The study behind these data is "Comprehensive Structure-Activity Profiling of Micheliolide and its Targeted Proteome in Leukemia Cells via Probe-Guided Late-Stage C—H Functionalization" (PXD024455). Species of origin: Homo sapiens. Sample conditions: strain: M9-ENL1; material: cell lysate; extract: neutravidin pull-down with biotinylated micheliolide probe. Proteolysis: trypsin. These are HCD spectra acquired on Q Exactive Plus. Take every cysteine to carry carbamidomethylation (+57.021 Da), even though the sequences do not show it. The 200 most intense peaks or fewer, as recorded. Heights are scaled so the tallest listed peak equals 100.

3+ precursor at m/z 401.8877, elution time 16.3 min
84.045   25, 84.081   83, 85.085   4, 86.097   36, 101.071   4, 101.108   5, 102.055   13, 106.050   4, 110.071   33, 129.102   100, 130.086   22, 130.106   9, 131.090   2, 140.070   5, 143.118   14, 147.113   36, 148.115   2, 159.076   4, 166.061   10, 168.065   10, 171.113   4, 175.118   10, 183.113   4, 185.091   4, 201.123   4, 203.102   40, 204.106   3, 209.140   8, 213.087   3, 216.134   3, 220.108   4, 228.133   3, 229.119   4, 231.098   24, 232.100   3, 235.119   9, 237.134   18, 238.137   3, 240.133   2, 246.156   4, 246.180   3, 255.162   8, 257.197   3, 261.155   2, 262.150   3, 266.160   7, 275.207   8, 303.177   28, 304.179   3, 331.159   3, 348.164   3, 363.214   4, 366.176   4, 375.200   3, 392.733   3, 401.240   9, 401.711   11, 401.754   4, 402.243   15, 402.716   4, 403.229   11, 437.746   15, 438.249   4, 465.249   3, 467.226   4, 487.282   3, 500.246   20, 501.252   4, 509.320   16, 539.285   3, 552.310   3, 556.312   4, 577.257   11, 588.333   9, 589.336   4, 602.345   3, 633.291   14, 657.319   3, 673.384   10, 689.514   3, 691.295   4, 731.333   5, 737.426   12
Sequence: TEVHVEPHKK
Est. probability: 99%
Formula: C53H86N16O16
Monoisotopic mass: 1202.6408 Da
Error: +0.4 ppm
Explained intensity: 56%
Protein: Ubiquitin-associated and SH3 domain-containing protein B (UBASH3B, Q8TF42)
Residues: 200-209
Species: Homo sapiens
Observed mass: 1202.641 Da
Residues the ladder does not order: T1-E2, V5-E6, P7-H8
Peak identities: 84.045 (E-H2O immonium) | 84.081 (K-NH3 immonium) | 85.085 (K-NH3 immonium isotope) | 101.108 (K immonium) | 102.055 (E immonium) | 110.071 (H immonium) | 129.102 (y1-H2O+) | 130.086 (y1-NH3+) | 130.106 (y1-H2O+ isotope) | 131.090 (y1-NH3+ isotope) | 147.113 (y1+) | 148.115 (y1+ isotope) | 203.102 (a2+) | 204.106 (a2+ isotope) | 213.087 (b2-H2O+) | 231.098 (b2+) | 232.100 (b2+ isotope) | 255.162 (y4++) | 257.197 (y2-H2O+) | 275.207 (y2+) | 348.164 (EVH-H2O internal) | 363.214 (PHK internal) | 366.176 (EVH internal) | 437.746 (y7++) | 438.249 (y7++ isotope) | 465.249 (EVHV internal) | 467.226 (b4+) | 487.282 (y8++) | 509.320 (y4+) | 737.426 (y6+)